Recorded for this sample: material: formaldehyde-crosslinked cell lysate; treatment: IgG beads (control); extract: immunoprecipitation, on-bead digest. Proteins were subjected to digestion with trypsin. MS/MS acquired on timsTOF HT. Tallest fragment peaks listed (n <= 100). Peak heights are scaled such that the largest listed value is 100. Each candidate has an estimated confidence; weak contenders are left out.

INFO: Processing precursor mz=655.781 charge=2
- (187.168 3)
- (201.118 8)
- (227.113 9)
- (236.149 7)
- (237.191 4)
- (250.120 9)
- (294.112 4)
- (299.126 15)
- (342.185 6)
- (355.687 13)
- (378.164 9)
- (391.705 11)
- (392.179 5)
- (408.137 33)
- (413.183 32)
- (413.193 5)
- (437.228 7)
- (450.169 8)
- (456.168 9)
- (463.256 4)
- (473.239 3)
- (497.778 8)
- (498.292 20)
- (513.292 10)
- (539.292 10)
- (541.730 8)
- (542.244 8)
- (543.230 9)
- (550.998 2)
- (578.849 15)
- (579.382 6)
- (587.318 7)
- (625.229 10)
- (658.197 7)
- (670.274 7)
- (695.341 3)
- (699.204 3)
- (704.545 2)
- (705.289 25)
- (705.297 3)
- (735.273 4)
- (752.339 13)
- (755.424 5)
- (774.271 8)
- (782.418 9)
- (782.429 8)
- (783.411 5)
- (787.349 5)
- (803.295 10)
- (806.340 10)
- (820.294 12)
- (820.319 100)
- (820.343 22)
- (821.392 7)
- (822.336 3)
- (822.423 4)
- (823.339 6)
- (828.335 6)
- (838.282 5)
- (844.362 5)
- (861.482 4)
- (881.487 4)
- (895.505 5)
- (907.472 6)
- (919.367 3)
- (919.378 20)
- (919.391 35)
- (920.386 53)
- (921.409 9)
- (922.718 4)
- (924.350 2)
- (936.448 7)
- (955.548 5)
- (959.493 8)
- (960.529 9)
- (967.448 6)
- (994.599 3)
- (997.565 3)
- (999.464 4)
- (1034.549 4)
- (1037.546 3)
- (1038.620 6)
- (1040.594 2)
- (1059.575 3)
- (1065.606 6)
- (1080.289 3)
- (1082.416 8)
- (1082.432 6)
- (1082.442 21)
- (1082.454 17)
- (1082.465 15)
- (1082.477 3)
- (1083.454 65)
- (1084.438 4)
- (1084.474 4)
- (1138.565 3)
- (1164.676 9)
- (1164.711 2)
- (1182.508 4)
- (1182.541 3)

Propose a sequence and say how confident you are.
EVYVDYEYCK (confidence 99%)

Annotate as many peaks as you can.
[(250.120, "y2"), (378.164, "internal YVD"), (392.179, "b3"), (408.137, "internal DYE"), (413.183, "y3"), (473.239, "b4-H2O"), (541.730, "y8^2+"), (705.289, "y5"), (803.295, "y6-NH3"), (820.319, "y6"), (919.391, "y7"), (1082.454, "y8")]

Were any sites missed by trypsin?
No.